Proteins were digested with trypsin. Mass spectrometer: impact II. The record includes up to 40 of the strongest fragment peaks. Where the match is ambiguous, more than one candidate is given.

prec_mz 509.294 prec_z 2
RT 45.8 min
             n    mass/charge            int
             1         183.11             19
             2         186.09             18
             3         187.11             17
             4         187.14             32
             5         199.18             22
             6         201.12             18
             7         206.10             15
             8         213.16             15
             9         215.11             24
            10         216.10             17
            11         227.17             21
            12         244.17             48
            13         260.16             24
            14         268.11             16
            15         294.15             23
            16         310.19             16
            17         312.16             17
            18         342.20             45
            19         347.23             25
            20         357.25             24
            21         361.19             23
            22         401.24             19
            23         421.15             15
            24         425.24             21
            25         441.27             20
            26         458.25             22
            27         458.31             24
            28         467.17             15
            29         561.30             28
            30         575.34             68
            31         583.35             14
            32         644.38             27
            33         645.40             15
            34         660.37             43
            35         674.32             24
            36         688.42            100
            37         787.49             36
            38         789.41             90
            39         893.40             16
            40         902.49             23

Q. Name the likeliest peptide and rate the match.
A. ETVILDVTK, high

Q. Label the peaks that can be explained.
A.
312.16: b3-H2O
342.20: int(ILD)
347.23: y3
425.24: b4-H2O
575.34: y5
688.42: y6
787.49: y7

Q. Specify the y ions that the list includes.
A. y3, y5, y6 and y7.

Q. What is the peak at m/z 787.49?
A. For m/z 787.49, the assignment is y7: the last 7 residues (VILDVTK), charge 1+.